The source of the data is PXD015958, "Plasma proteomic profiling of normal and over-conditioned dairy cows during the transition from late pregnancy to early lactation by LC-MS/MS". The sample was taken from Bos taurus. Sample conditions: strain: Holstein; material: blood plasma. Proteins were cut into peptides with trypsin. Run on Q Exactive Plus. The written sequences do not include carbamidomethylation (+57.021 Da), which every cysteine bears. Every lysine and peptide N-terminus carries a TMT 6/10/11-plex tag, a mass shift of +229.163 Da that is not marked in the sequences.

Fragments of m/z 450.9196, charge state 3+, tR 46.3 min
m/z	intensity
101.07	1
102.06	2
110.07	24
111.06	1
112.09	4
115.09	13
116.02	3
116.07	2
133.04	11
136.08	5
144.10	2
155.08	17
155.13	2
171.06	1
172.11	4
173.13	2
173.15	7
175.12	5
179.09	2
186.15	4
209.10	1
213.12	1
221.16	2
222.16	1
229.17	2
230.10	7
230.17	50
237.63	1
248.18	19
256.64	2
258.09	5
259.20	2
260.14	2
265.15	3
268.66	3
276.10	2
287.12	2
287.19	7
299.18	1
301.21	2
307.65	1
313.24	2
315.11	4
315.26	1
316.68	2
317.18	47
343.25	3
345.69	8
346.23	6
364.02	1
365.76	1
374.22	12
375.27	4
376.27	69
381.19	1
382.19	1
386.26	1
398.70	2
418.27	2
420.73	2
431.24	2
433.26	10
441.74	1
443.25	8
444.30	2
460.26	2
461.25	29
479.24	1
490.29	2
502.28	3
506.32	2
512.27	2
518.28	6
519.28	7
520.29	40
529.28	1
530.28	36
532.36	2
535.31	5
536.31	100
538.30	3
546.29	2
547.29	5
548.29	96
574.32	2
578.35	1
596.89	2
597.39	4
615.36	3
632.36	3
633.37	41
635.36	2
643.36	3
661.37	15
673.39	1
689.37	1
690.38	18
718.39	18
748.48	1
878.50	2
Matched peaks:
| m/z | ion |
|---|---|
| 376.27 | y1 |
| 536.31 | y2 |
| 268.66 | y2²⁺ |
| 317.18 | y3²⁺ |
| 690.38 | y4 |
| 345.69 | y4²⁺ |
| 287.19 | b1 |
| 374.22 | b2 |
| 461.25 | b3 |
| 548.29 | b4 |
| 661.37 | b5 |
| 718.39 | b6 |
| 519.28 | y2-NH3 |
| 260.14 | y2-NH3²⁺ |
| 443.25 | b3-H2O |
| 530.28 | b4-H2O |
| 643.36 | b5-H2O |
| 259.20 | a1 |
| 346.23 | a2 |
| 433.26 | a3 |
| 520.29 | a4 |
| 155.08 | internal GP |
| 230.10 | internal PC-CO |
| 258.09 | internal PC |
| 315.11 | internal GPC |
| 133.04 | C(cam) immonium |
| 230.17 | cleaved tag |
First choice: GSSSLGPCK
Confidence: 99%
PTMs: only the fixed ones | Error: -0.7 ppm | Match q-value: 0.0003 | Measured neutral mass: 1349.737 Da | Residues whose order the peaks leave open: none